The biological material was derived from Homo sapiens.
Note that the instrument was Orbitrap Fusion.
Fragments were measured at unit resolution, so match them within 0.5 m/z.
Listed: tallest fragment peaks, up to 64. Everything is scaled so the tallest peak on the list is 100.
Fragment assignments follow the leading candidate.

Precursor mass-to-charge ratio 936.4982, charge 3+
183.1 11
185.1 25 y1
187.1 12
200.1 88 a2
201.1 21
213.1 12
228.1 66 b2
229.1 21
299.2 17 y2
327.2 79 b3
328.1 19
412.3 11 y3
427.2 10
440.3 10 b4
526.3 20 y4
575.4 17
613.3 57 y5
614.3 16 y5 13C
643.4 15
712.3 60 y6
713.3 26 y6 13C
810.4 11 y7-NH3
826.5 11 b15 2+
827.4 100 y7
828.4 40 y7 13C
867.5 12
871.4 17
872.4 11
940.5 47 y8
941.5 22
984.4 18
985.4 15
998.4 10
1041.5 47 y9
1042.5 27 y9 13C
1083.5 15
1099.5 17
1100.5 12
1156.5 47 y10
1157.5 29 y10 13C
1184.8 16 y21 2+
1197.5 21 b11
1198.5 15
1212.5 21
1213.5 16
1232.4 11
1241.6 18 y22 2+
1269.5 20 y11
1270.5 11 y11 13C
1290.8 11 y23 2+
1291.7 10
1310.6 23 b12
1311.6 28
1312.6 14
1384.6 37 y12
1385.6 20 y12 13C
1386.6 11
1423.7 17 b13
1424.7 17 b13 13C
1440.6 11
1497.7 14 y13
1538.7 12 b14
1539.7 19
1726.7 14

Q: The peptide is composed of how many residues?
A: Length: 25 residues.

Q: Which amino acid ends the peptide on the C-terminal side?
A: Arginine, i.e. R.

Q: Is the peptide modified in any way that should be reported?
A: Yes, specifically a heavy SILAC label on R25.

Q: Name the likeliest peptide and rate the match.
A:
1. NLVLTGFSHIDLIDLDTIDVSNLNR[Label:13C(6)15N(4)] - high, 99%

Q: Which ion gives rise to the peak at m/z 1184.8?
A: The peak at m/z 1184.8 is the ion y21 2+, which here means the last 21 residues (TGFSHIDLIDLDTIDVSNLNR), charge 2+.